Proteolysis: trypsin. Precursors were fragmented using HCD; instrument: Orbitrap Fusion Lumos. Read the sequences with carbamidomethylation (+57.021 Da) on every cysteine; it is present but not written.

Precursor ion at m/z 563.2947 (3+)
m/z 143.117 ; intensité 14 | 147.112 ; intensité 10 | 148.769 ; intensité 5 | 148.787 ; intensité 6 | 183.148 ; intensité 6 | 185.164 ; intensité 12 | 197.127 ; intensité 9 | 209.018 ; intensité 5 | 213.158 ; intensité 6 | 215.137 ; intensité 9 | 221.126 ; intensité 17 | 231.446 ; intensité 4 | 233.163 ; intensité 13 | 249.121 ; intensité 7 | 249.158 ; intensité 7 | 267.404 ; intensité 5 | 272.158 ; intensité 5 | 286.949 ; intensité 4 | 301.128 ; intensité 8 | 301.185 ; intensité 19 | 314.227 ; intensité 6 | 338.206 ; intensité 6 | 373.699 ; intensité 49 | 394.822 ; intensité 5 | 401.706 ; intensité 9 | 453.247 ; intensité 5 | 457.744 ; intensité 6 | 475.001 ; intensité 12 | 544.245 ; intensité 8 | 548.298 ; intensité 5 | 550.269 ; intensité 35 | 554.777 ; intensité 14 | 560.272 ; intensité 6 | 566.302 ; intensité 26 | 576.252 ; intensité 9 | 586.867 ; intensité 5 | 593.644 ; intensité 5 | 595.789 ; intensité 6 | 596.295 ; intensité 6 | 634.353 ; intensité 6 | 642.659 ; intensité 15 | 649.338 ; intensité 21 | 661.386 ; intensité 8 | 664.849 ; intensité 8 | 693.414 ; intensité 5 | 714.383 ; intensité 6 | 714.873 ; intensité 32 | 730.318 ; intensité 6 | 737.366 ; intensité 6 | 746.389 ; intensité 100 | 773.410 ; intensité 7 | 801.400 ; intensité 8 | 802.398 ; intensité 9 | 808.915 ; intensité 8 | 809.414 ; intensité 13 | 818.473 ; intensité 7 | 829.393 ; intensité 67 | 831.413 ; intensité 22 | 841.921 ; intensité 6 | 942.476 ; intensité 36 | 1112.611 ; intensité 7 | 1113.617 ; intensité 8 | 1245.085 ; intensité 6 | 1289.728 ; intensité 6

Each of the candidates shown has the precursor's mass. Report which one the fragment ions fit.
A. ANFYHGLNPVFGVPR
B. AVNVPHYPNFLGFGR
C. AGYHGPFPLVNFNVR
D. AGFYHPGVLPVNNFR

D

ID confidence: very high
Peaks accounted for:
y4	550.269
y5	649.338
y6	746.389
y6²⁺	373.699
y10	1112.611
y14²⁺	808.915
b5	576.252
b7	730.318
b8	829.393
b9	942.476
y10-NH3²⁺	548.298
a8	801.400
int. VL-CO	185.164
int. PV	197.127
int. VL	213.158
int. YH	301.128
y14²⁺ 13C	809.414
y10 13C	1113.617